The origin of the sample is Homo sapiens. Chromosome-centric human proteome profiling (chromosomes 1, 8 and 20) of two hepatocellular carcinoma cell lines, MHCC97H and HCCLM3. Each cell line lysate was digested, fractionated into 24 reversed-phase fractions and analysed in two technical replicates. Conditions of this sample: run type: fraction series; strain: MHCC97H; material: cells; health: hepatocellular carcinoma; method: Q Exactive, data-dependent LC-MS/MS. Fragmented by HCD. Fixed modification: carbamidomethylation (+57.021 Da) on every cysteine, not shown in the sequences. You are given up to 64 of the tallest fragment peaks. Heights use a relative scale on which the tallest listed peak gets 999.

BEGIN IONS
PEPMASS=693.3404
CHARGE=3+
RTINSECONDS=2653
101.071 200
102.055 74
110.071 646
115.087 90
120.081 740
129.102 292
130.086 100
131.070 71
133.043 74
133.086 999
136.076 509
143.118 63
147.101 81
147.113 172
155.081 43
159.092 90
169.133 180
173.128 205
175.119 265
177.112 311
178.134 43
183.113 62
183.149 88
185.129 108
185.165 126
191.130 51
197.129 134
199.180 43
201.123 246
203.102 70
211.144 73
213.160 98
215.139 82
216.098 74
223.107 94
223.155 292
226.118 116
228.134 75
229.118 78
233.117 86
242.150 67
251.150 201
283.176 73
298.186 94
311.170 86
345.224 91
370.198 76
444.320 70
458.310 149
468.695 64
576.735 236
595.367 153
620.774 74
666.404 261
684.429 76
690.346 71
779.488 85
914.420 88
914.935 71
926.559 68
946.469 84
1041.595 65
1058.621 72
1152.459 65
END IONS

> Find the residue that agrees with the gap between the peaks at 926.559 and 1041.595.
The separation is 115.036, consistent with aspartate (D) at residue mass 115.027.

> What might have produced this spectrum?
HIHVCCETDFIAHLLGR
How sure: 99%
Alternatives: none close

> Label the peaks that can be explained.
* 102.06 = imm. E
* 110.07 = imm. H
* 120.08 = imm. F
* 133.04 = imm. C(cam)
* 175.12 = y(1)
* 223.16 = a(2)
* 251.15 = b(2)
* 298.19 = y(5)(2+)
* 345.22 = y(3)
* 370.20 = b(3)-H2O
* 458.31 = y(4)
* 468.70 = b(7)(2+)
* 576.74 = b(9)(2+)
* 595.37 = y(5)
* 666.40 = y(6)
* 779.49 = y(7)
* 914.42 = y(15)(2+)
* 914.94 = b(15)-H2O(2+)
* 926.56 = y(8)
* 1041.60 = y(9)
* 1152.46 = b(9)

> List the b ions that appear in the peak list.
b2, b7 and b9.

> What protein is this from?
Gametogenetin-binding protein 2 (GGNBP2, Q9H3C7), residues 258 to 274.

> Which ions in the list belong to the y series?
y1, y3, y4, y5, y6, y7, y8, y9 and y15.

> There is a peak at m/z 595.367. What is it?
What appears at m/z 595.367 is y(5), namely the last 5 residues (HLLGR), charge 1+.